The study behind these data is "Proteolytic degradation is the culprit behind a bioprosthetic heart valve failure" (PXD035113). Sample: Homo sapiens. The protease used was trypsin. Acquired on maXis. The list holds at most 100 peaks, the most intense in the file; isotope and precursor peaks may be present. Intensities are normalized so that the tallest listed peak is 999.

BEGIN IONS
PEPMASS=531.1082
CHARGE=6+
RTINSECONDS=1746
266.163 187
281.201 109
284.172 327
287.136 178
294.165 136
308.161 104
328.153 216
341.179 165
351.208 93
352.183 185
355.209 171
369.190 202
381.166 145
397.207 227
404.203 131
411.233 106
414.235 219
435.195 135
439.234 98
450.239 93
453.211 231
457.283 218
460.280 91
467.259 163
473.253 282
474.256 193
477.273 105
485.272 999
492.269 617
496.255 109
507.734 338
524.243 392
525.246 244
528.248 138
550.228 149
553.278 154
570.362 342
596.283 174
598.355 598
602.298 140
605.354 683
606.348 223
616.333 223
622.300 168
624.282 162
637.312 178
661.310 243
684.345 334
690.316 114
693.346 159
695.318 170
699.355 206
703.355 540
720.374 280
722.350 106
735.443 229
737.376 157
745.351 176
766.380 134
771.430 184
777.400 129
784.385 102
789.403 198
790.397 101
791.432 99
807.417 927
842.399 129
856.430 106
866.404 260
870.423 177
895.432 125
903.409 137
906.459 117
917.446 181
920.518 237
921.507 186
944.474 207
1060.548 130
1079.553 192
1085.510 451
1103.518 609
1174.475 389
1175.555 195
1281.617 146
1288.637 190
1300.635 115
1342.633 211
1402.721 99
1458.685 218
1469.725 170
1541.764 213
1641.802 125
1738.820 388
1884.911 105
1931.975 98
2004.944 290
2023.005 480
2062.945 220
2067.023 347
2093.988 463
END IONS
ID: KVADALTNAVAH[Carbamidomethyl]VDDMPNALSALSDLHAHK (outside chance, 20%); else KVADALTNAVAHVDD[Carbamidomethyl]MPNALSALSDLHAHK (outside chance, 5%); else KVADALTNAVAHVD[Carbamidomethyl]DMPNALSALSDLHAHK (outside chance, 5%)
Annotated peaks (best match): y2 (284.172), y3 (355.209), y4 (492.269), y5 (605.354), y6 (720.374), y7 (807.417), y7(2+) (404.203), b4 (414.235), b5 (485.272), b6 (598.355), b15(2+) (789.403), y2-H2O (266.163), y4-H2O (474.256), y6-NH3 (703.355), y6-NH3(2+) (352.183), y10-H2O (1060.548), b3-H2O (281.201), b4-NH3 (397.207), b5-H2O (467.259), b12-NH3(2+) (616.333), a6 (570.362), internal TNA (287.136), internal SDLH (453.211)